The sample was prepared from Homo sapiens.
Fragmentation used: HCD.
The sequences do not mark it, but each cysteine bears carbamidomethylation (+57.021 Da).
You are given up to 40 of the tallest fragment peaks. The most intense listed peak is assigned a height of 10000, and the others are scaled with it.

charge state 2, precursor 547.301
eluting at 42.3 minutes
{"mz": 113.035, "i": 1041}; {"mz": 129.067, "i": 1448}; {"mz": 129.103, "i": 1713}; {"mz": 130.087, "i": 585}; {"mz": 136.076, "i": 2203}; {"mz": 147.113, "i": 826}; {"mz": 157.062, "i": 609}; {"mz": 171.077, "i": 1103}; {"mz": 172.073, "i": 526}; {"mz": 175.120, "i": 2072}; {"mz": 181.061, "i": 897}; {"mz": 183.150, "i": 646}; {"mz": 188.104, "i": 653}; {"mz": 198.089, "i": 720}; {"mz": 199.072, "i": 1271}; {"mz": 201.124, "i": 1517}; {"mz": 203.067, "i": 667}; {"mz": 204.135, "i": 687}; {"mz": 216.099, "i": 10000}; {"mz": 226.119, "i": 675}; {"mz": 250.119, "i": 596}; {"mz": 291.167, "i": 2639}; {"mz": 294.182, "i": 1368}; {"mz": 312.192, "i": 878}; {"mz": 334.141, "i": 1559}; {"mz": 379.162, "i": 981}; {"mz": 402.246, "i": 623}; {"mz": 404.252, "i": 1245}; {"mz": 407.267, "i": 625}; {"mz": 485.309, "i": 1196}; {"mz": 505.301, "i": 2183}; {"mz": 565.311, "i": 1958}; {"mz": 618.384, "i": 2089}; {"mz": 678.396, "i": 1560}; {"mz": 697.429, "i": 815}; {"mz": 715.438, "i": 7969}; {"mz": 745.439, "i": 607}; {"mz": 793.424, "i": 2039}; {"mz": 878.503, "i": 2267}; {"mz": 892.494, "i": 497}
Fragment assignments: 147.113 = y1, 204.135 = y2, 291.167 = y3, 404.252 = y4, 505.301 = y5, 618.384 = y6, 715.438 = y7, 878.503 = y8, 216.099 = b2, 379.162 = b3, 129.103 = y1-18, 130.087 = y1-17, 697.429 = y7-18, 198.089 = b2-18, 199.072 = b2-17, 188.104 = a2, 201.124 = internal-IS, 294.182 = internal-PLT-18, 312.192 = internal-PLT, 136.076 = imm Y
Best match: TNYPLTISGK 0.99
Monoisotopic mass: 1092.5815 Da | Cleavages seen: 8 of 9 | Source protein: Medium-chain acyl-CoA ligase ACSF2, mitochondrial (ACSF2, Q96CM8) | Organism: Homo sapiens | Residues whose order the peaks leave open: T1-N2